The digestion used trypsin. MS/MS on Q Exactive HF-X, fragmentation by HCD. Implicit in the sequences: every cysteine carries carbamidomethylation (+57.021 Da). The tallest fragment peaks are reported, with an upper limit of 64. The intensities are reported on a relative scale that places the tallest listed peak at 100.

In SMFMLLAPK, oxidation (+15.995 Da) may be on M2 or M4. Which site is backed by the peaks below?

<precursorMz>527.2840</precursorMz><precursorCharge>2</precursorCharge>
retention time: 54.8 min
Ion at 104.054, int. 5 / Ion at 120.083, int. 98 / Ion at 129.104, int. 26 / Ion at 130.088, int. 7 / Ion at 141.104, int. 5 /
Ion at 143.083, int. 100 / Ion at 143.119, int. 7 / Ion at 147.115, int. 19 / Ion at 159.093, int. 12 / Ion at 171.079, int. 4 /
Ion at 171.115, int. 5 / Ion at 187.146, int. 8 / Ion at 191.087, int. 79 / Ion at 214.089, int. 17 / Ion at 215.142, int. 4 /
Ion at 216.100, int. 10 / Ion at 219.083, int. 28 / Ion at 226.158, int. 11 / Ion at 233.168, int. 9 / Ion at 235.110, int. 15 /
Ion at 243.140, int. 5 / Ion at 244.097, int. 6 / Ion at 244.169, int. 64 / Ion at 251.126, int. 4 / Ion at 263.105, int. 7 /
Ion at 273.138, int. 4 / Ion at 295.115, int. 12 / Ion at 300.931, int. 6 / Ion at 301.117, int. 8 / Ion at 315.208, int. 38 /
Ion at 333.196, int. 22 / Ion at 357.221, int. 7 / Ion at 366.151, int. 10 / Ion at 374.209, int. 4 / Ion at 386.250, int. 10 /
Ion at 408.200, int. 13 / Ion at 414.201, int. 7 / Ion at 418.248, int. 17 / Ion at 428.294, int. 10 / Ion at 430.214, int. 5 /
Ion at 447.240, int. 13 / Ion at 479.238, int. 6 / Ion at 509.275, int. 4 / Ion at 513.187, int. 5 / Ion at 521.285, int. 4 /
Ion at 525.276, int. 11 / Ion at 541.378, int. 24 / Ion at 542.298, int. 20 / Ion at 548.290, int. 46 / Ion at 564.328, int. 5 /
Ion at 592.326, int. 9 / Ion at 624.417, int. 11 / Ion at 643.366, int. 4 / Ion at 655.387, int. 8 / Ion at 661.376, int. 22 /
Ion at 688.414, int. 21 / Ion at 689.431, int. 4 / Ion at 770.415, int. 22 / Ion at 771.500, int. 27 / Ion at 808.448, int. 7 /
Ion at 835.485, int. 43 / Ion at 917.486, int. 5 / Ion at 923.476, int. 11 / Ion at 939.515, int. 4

Site = M4; peptide = SMFM[+15.9949]LLAPK. The fragment evidence, b2 at 219.083, y6 at 688.414 and y7 at 835.485, agrees with M4 but not with M2.

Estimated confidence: very strong, 99%
Matched peaks: y1 = 147.12 | y2 = 244.17 | y3 = 315.21 | y4 = 428.29 | y5 = 541.38 | y6 = 688.41 | y7 = 835.49 | y7++ = 418.25 | b2 = 219.08 | b3 = 366.15 | b4 = 513.19 | y1-H2O = 129.10 | y1-NH3 = 130.09 | y2-H2O = 226.16 | y6-CH4SO = 624.42 | y7-CH4SO++ = 386.25 | a2 = 191.09 | internal-FM[+15.9949] = 295.12 | internal-FM[+15.9949]L = 408.20 | internal-FM[+15.9949]LL = 521.29 | immonium M = 104.05 | immonium F = 120.08
Probably co-isolated: KIDQGIDFLTNWK/3 at m/z 526.62, with y2 = 333.20 | b3 = 357.22 | y3 = 447.24 | b5 = 542.30 | y4 = 548.29 | b6 = 655.39 | y5 = 661.38 | b7 = 770.42 | y6 = 808.45 | b8 = 917.49 | y7 = 923.48